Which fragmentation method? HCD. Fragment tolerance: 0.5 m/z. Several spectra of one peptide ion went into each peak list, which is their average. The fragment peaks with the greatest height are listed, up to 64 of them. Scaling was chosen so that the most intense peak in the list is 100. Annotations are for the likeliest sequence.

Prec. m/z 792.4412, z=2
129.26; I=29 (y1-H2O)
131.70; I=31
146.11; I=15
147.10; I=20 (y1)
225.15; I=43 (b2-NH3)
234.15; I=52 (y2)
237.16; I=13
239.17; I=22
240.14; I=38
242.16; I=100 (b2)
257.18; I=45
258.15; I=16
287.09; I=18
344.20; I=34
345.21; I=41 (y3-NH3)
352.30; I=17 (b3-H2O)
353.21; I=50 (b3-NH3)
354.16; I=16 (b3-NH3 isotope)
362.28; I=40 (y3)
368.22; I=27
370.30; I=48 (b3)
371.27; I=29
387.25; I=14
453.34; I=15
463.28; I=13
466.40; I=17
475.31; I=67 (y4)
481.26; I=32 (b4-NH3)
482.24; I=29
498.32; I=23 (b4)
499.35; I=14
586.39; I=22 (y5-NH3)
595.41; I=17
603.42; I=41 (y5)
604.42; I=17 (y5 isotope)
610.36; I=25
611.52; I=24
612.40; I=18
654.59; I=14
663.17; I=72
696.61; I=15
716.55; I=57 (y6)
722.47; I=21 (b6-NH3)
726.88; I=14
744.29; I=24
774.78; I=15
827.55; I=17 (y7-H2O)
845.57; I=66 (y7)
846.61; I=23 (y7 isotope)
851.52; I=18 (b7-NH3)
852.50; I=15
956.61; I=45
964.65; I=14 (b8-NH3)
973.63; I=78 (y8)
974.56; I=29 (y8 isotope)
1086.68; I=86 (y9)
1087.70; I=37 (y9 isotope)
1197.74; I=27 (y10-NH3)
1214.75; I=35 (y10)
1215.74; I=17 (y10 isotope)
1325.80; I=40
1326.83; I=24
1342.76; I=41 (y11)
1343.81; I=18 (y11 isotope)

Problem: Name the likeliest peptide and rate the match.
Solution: LQQQLQELQLQSK, 99%

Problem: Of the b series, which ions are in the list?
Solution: b2, b3 and b4.

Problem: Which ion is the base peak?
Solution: Ion b2 is the peak at m/z 242.16: the first 2 residues (LQ), charge 1+.

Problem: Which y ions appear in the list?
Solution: y1, y2, y3, y4, y5, y6, y7, y8, y9, y10 and y11.

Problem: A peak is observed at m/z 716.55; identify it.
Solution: At m/z 716.55 the ion is y6, which denotes the last 6 residues (LQLQSK), charge 1+.